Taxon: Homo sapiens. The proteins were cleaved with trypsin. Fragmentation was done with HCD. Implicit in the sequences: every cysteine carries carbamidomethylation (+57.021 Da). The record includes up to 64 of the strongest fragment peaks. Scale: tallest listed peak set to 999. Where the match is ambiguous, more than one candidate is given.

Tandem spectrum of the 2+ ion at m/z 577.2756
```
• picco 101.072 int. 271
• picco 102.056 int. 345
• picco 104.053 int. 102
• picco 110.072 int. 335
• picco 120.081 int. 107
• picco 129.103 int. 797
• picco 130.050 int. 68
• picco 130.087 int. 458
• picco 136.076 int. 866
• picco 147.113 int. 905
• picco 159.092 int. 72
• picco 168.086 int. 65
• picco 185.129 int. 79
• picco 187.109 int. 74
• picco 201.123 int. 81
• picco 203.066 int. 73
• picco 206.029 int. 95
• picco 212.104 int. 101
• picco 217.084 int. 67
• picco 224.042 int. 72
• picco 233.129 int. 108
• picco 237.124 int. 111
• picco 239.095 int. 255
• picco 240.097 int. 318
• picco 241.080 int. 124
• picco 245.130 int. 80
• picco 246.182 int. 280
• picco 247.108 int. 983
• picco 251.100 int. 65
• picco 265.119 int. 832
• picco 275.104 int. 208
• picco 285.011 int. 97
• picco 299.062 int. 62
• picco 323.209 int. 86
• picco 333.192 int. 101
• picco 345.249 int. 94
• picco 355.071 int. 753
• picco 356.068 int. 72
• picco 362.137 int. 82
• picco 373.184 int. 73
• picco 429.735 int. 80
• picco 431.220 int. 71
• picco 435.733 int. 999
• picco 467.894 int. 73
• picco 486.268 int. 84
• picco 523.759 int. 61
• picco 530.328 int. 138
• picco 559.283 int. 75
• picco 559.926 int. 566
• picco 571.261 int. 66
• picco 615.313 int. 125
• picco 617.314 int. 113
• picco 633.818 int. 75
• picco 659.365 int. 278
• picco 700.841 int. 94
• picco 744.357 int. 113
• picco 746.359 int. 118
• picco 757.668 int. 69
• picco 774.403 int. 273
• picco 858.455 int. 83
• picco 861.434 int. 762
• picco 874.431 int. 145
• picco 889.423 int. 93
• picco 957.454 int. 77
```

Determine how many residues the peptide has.
A total of 10 residues.

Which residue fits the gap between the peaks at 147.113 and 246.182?
Spacing 99.069 -> valine (V), residue mass 99.068.

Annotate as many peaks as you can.
a1 102.056 | y1-H2O 129.103 | y1-NH3 130.087 | imm(Y) 136.076 | y1 147.113 | y2 246.182 | a2 265.119 | b2-H2O 275.104 | y3 345.249 | b3-H2O 362.137 | y8^2 431.220 | y5 530.328 | y7 774.403 | y8 861.434

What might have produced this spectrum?
#1 EYSN[Deamidated]ENAVVK | 0.99